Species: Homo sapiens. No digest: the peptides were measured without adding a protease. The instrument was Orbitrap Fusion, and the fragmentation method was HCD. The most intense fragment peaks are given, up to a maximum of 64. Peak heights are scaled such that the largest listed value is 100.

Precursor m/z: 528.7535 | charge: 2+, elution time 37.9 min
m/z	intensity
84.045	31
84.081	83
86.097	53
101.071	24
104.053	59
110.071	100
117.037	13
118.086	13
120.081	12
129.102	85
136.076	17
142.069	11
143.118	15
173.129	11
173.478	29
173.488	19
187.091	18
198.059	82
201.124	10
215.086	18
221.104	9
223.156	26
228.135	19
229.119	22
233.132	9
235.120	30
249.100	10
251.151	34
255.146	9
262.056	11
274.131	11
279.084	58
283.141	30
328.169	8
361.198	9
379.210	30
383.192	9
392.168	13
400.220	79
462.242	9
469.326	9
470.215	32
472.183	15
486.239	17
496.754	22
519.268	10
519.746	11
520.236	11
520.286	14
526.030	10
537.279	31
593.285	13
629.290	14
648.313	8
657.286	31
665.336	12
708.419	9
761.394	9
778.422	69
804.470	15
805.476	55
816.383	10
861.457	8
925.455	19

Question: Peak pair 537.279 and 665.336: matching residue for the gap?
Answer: gap=128.057; residue=glutamine (Q); residue mass=128.059

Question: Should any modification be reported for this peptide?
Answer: Yes, specifically oxidation on M2.

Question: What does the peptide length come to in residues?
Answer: 9 residues.

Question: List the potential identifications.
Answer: MM[Oxidation]LQHPGQV (confidence 90%); or M[Oxidation]MLQHPGQV (confidence 10%)
The peaks do not settle the modification site.

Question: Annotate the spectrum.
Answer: 84.045 [imm(Q-NH3)] | 86.097 [imm(L/I)] | 101.071 [imm(Q)] | 104.053 [imm(M)] | 110.071 [imm(H)] | 118.086 [y_1+] | 215.086 [b_2-CH4SO+] | 228.135 [y_2-H2O+] | 229.119 [y_2-NH3+] | 235.120 [HP internal] | 279.084 [b_2+] | 283.141 [PGQ internal] | 328.169 [b_3-CH4SO+] | 379.210 [LQH internal] | 383.192 [y_4-NH3+] | 392.168 [b_3+] | 400.220 [y_4+] | 470.215 [b_8++] | 496.754 [precursor-CH4SO++] | 519.746 [precursor-H2O++] | 520.236 [precursor-NH3++] | 537.279 [y_5+] | 593.285 [b_5-CH4SO+] | 629.290 [a_5+] | 648.313 [y_6-NH3+] | 657.286 [b_5+] | 665.336 [y_6+] | 761.394 [y_7-NH3+] | 778.422 [y_7+] | 861.457 [y_8-CH4SO+] | 925.455 [y_8+]

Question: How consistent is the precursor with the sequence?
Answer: The calculated m/z comes out at 528.7519, for an error of +3.0 ppm.

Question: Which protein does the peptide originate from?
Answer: Cyclic AMP-dependent transcription factor ATF-3 (ATF3, P18847), residues 1 to 9.